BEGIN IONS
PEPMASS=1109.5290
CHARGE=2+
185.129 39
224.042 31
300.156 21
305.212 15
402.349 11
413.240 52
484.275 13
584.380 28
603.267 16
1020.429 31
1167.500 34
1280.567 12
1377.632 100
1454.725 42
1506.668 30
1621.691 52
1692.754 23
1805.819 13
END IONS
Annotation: 603.267 = y5, 1020.429 = y9, 1167.500 = y10, 1280.567 = y11, 1377.632 = y12, 1506.668 = y13, 1621.691 = y14, 1692.754 = y15, 1805.819 = y16, 185.129 = b2, 413.240 = b4, 300.156 = int(AVE)
ID: IAVELADEPIFTSDNPRSED (confidence 0.99)
Modified residues: none | Calculated mass: 2217.0437 Da | Mass error: -0.1 ppm | Backbone bonds with an ion: 10 of 19 | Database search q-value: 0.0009 | Precursor neutral mass: 2217.043 Da | Termini: one end was not made by the enzyme

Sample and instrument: Taxon: Bacillus subtilis subsp. subtilis str. 168. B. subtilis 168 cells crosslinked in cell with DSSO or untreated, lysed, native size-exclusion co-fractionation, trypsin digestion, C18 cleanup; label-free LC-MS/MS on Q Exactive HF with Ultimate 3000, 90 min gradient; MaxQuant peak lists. Sample details: strain: 168. Digest: trypsin.